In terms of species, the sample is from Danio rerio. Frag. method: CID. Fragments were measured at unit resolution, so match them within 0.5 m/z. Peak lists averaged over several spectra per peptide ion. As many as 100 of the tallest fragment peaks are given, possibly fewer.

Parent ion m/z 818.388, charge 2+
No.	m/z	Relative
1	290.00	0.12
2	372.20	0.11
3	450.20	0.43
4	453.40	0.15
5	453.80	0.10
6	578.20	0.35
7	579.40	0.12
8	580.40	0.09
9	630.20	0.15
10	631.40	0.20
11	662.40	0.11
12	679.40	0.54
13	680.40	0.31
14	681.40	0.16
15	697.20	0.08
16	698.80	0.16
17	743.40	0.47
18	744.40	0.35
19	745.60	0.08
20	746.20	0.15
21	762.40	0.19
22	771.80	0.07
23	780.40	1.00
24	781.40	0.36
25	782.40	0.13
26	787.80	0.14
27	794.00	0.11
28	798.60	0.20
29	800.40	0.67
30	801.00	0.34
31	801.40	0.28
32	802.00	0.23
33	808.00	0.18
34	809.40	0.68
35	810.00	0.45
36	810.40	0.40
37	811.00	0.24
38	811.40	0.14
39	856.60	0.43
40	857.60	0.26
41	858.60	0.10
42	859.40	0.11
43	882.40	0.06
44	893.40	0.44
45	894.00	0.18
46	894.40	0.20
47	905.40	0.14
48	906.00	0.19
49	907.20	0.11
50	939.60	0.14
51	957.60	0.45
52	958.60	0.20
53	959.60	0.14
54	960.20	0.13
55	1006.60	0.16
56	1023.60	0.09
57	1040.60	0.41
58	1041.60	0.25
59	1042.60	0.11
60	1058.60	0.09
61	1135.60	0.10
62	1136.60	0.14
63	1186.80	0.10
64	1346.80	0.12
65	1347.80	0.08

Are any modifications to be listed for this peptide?
Yes. Present: cyclisation to pyroglutamate on E1 and carbamidomethylation on C11.

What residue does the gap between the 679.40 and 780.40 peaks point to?
The gap equals 101.00 and corresponds to threonine (T), which has a residue mass of 101.05.

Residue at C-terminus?
Arginine, symbol R.

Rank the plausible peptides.
E(pyro)FLEELLTTQC(cam)DR 99%

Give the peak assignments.
y2+ 290.00; y3+ 450.20; y4+ 578.20; y5+ 679.40; y6+ 780.40; y7+ 893.40; y8+ 1006.60; y9+ 1135.60; b3+ 372.20; b5+ 630.20; b6+ 743.40; b7+ 856.60; b8+ 957.60; b9+ 1058.60; b10+ 1186.80; b11+ 1346.80; y5-NH3+ 662.40; y6-H2O+ 762.40; b8-H2O+ 939.60; b9-H2O+ 1040.60; p-H2O++ 809.40; y5+ isotope 680.40; y6+ isotope 781.40; b7+ isotope 857.60; b8+ isotope 958.60; b9-H2O+ isotope 1041.60; b11+ isotope 1347.80

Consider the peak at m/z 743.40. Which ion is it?
Identity of m/z 743.40: b6+ - the first 6 residues (EFLEEL), charge 1+.

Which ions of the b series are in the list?
b3, b5, b6, b7, b8, b9, b10 and b11.